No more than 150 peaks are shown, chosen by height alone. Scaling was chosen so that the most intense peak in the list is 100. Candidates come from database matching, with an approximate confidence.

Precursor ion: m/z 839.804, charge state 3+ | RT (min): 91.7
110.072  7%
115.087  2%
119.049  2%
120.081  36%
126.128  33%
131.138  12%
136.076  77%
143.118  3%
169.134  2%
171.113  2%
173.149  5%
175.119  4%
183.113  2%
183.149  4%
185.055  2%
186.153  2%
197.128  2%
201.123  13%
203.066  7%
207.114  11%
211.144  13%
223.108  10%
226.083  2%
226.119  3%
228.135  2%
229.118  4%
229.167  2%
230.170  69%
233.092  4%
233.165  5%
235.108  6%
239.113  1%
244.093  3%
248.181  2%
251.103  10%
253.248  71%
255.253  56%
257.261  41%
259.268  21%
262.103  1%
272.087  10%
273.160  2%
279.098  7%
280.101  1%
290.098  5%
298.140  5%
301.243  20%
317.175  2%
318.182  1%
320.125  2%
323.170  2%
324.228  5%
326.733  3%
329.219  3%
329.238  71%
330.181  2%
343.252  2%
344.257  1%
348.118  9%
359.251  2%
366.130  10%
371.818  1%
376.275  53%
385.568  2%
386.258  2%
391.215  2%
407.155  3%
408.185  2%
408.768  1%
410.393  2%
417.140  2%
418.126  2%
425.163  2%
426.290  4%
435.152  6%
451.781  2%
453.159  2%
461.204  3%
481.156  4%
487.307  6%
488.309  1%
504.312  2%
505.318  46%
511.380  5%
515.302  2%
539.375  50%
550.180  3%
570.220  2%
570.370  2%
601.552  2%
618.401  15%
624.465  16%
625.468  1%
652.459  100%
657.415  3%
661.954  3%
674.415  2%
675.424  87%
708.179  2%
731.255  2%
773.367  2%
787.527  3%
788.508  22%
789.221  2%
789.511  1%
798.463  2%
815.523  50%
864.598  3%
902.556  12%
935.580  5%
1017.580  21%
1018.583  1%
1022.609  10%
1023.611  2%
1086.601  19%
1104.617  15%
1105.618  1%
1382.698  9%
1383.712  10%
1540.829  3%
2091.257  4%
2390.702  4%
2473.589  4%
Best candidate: (+229.16)-VPLIYSDSYDISFLGIEK(+229.16)
Certainty: 0.99
Mods: a TMT 6/10/11-plex tag on the N-terminus and a TMT 6/10/11-plex tag on K18
Theoretical neutral mass: 2516.3820 Da
Explained intensity: 75%
Backbone bonds with an ion: 16 of 17
Protein: histone deacetylase (KIW84_060565, A0A9D4W001)
Species: Pisum sativum
Measured neutral mass: 2516.390 Da
Fragment annotation: imm F at 120.081, reporter ion at 126.128, reporter ion at 131.138, imm Y at 136.076, internal LG-28 at 143.118, internal LG at 171.113, internal IS-18 at 183.113, internal PL-28 at 183.149, internal SD-18 at 185.055, internal IS at 201.123, internal SD at 203.066, internal SF-28 at 207.114, internal PL at 211.144, internal YS-28 at 223.108, internal DI at 229.118, cleaved tag at 230.170, internal YS-18 at 233.092, internal SF at 235.108, internal YS at 251.103, internal SDS-18 at 272.087, internal YD at 279.098, internal YD M+1 at 280.101, internal SDS at 290.098, a(1) at 301.243, internal FLG at 318.182, internal PLI at 324.228, b(1) at 329.238, internal YSD-18 at 348.118, y(1)-17 at 359.251, internal YSD at 366.130, y(1) at 376.275, b(2) at 426.290, internal YSDS at 453.159, internal DSYD at 481.156, y(2)-18 at 487.307, y(2)-18 M+1 at 488.309, y(2) at 505.318, a(3) at 511.380, b(3) at 539.375, y(3) at 618.401, a(4) at 624.465, a(4) M+1 at 625.468, b(4) at 652.459, y(4)-18 at 657.415, y(4) at 675.424, a(5) at 787.527, y(5) at 788.508, y(5) M+1 at 789.511, b(5) at 815.523, b(6) at 902.556, y(6) at 935.580, b(7) at 1017.580, b(7) M+1 at 1018.583, y(7) at 1022.609, y(7) M+1 at 1023.611, b(8)-18 at 1086.601, b(8) at 1104.617, b(8) M+1 at 1105.618, b(10) at 1382.698, b(10) M+1 at 1383.712

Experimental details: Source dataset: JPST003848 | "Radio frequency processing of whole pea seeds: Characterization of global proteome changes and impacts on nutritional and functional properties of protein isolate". The sample under study is from Lathyrus oleraceus subsp. oleraceus. Experimental condition: material: seed protein isolate. Digestion was done with trypsin. Run on Q Exactive.